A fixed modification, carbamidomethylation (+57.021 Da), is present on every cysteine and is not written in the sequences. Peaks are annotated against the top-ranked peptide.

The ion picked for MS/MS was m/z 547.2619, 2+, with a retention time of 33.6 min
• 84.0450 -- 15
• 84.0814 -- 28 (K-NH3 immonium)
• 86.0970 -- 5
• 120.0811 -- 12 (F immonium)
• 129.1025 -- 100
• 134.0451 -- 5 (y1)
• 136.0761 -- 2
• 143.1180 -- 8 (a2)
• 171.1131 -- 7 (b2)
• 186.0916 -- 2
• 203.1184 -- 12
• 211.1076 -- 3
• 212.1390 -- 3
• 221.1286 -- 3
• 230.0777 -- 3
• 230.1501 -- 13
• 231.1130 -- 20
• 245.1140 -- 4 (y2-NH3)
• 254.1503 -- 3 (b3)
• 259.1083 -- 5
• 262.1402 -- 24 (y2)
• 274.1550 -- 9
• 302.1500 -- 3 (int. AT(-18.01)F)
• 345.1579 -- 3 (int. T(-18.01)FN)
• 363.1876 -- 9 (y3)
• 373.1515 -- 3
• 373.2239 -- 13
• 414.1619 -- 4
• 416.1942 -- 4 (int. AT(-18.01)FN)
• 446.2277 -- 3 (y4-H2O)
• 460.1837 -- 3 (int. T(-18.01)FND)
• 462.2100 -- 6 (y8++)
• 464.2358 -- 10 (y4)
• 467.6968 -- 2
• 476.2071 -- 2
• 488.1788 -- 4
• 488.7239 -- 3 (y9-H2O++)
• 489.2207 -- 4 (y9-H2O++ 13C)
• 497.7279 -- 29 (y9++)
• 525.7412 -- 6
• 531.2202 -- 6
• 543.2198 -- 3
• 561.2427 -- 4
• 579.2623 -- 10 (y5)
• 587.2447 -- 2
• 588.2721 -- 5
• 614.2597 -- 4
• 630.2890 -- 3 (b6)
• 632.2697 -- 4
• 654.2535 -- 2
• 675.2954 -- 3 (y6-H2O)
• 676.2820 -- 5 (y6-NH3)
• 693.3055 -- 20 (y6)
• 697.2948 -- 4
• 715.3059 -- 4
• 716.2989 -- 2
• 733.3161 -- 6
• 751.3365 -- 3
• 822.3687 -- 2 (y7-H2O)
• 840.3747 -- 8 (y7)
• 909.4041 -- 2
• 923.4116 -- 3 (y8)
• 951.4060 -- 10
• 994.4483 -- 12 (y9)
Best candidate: VAT(-18.01)FNDTTKD
Est. probability: 90%
PTMs: dehydration on T3
Calculated monoisotopic mass: 1092.5088 Da
Explained intensity: 45%
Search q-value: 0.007
Source protein: Putative immunoreactive 43 kDa antigen PG32 (PBR_2501, D8DZE1)
Protein's organism: Segatella baroniae
Precursor neutral mass: 1092.509 Da
Order taken from the database: none

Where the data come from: The biological material was derived from Segatella baroniae B14. Prevotella bryantii B14 was grown anaerobically with or without monensin (ethanol vehicle control) and sampled over 72 h for label-free proteomics. The design compares monensin-treated and control cultures across time points, with triplicate cultures. Recorded for this sample: strain: B14; material: cells; medium: M2-B. Enzyme used for proteolysis: trypsin. Note that the data were acquired on Q Exactive HF with HCD fragmentation.